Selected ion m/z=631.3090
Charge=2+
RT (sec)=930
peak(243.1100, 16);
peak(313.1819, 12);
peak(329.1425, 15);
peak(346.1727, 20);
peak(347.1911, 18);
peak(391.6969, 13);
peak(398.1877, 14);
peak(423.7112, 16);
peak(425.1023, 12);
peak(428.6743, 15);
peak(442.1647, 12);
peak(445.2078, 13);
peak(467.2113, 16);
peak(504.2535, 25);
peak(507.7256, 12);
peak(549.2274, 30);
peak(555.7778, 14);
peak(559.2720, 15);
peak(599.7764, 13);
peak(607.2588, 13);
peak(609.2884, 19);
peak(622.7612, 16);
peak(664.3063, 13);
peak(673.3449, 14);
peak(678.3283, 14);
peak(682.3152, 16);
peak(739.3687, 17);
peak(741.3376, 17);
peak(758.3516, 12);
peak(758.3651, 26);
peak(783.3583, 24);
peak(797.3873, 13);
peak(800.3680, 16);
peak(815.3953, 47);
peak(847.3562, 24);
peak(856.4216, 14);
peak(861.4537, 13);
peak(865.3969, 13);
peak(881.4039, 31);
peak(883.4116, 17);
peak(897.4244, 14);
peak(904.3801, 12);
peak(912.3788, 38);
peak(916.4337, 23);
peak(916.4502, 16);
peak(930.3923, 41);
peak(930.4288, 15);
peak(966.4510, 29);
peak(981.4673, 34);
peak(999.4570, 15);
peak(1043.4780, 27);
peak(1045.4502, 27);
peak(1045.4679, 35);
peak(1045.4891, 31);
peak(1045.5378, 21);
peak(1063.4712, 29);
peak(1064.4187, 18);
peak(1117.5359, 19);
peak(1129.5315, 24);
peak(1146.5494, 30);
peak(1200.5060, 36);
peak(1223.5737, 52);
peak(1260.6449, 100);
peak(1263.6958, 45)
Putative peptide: VVM(ox)TGPSKDNTP 99%
Modified residues: oxidation on M3
Calculated monoisotopic mass: 1260.6020 Da
Precursor mass error: +1.1 ppm
Protein: Glyceraldehyde-3-phosphate dehydrogenase A (gapA, P0A9B4)
Position in protein: 117-128
Organism: Escherichia coli
Precursor neutral mass: 1260.603 Da
Termini: one end was not made by the enzyme
Stretches of unproven order: P6-N10
Ion assignments: 346.1727 b3, 504.2535 b5, 741.3376 y7-NH3, 758.3651 y7, 797.3873 y8-H2O, 815.3953 y8, 916.4337 y9, 1045.4679 y10-H2O, 1045.4891 b10, 1063.4712 y10, 1129.5315 b11-NH3, 1146.5494 b11

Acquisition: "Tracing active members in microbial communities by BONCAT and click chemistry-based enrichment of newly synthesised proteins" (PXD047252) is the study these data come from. Organisms in this study: Saccharomyces cerevisiae and Escherichia coli str. K-12 substr. W3110. Recorded for this sample: extract: newly synthesised protein eluate (amino acid-blocked streptavidin beads). The peptides come from proteins digested with trypsin. For these measurements the instrument was Bruker Daltonics timsTOF series.